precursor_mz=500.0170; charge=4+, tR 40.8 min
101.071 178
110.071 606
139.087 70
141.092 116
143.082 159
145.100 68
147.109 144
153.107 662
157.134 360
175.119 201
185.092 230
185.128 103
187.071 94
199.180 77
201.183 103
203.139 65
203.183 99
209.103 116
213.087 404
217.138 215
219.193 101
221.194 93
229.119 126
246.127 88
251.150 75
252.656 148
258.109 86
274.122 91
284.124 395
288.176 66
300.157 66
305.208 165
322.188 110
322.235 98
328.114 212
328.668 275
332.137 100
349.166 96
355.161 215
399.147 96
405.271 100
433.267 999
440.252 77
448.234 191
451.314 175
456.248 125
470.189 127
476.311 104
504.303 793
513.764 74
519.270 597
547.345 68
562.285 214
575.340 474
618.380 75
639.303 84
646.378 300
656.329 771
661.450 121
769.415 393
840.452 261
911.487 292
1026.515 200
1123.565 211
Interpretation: [iTRAQ8plex]-QAAAIDPDAALHAVC[Propionamide]R
Est. probability: 90%
Modifications: an iTRAQ 8-plex tag on the N-terminus and propionamide on C15; Formula: C78[13C]7H141N26[15N]O26S
What each peak is:
b1 433.267
b2 504.303
y5 656.329
immonium H 110.071
y4 519.270
b3 575.340
internal DP 213.087
internal PDA 284.124
y6 769.415
internal AI-CO 157.134
b4 646.378
y8 911.487
y5^2 328.668
y7 840.452
internal DP-CO 185.092
internal PDAA 355.161
y10^2 562.285
internal DPD 328.114
y10 1123.565
y1 175.119
y9 1026.515
y3 448.234
immonium Q 101.071
internal AA 143.082
internal ID 229.119
y8^2 456.248
internal HA 209.103
internal ALH 322.188
a2 476.311
internal AI 185.128
a1 405.271
y2-NH3 332.137
y2 349.166
internal DA 187.071
internal VC[Propionamide] 274.122
internal VC[Propionamide]-CO 246.127
internal DAA 258.109
y5-NH3 639.303
internal LH 251.150
y9^2 513.764
a3 547.345
internal AID 300.157

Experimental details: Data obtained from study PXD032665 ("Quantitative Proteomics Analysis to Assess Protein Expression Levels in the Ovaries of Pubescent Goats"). Sample from Capra hircus. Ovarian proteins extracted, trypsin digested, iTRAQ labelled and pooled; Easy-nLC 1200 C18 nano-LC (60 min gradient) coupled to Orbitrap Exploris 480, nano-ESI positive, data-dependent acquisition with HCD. Conditions of this sample: strain: Anhui white goat; material: ovary; itraq mix: prepubertal and pubertal ovaries. Proteins were subjected to digestion with trypsin.